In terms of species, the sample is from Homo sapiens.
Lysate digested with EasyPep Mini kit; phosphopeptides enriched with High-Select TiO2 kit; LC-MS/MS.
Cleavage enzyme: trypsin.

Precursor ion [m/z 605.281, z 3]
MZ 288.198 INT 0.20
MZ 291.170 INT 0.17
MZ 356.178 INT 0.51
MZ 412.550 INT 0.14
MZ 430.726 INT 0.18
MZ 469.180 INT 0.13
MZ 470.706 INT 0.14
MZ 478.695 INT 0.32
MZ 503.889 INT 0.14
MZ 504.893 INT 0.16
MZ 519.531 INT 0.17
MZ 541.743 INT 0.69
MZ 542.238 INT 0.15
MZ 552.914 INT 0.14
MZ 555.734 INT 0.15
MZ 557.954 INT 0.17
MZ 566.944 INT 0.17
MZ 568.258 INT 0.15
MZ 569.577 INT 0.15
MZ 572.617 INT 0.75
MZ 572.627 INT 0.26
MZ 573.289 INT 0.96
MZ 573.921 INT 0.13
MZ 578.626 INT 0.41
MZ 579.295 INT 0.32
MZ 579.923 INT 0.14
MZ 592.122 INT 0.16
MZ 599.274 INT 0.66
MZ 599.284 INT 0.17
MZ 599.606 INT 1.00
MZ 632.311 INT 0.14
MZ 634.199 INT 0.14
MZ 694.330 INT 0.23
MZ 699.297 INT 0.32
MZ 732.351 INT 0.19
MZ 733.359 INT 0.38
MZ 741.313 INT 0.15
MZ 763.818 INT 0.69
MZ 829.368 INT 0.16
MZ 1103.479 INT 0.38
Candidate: RGERPDY[Phospho]KGEEELR 0.90
Modifications: phosphorylation on Y7
Molecular formula: C72H117N24O29P
Intensity explained: 53%
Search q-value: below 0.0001
Source protein: Serine/arginine repetitive matrix protein 2 (SRRM2, Q9UQ35)
Protein positions: 30-43
Order not fixed by the main ion series: G2-D6, G9-E11, L13-R14
Peak assignments:
| m/z | ion |
|---|---|
| 599.606 | prec-17^3 |
| 572.617 | prec-98^3 |
| 541.743 | b8^2 |
| 763.818 | b12^2 |
| 599.274 | prec-18^3 |
| 356.178 | b6^2 |
| 1103.479 | y8 |
| 579.295 | b5-17 |
| 699.297 | b11^2 |
| 694.330 | b6-17 |
| 732.351 | y6 |
| 430.726 | y7^2 |
| 829.368 | y13^2 |
| 469.180 | b7-17^2 |